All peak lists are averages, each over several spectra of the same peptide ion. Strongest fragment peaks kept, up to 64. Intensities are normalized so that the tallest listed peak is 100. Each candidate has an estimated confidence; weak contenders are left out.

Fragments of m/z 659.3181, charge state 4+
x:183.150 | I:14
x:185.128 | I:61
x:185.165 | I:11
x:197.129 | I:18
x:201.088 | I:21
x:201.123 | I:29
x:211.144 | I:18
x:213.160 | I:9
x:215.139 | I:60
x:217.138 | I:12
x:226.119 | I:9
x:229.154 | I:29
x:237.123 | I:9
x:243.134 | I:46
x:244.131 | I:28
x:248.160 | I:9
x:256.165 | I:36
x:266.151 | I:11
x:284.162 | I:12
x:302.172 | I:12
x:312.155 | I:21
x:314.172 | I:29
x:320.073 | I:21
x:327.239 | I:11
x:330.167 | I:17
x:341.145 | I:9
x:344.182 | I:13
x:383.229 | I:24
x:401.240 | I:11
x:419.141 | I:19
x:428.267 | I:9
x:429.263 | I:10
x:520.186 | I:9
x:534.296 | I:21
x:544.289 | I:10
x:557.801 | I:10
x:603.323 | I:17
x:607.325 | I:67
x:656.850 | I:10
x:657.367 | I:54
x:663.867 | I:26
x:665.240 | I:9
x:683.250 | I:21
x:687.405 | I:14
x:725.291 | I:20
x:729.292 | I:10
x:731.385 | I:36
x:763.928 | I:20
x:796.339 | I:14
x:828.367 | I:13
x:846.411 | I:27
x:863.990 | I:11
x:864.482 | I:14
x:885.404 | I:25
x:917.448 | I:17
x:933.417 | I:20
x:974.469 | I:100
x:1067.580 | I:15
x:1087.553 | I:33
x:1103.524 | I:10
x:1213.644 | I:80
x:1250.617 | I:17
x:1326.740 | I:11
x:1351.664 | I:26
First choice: QIAAVAEDGEPCVTYIGADGAGHYVK - fairly high, 90%
Modified residues: none | Formula: C115H176N30O39S | Theoretical neutral mass: 2633.2432 Da | Backbone bonds with an ion: 8 of 25 | Order not shown by the fragments: Q1-V13, G20-A21, G22-K26
What each peak is:
229.154  y2-NH3
256.165  internal IAA
603.323  y5
731.385  y7
846.411  y8
917.448  y9
974.469  y10
1087.553  y11
1250.617  y12
1351.664  y13

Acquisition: The analysed material came from Escherichia coli. Note that fragmentation was by HCD.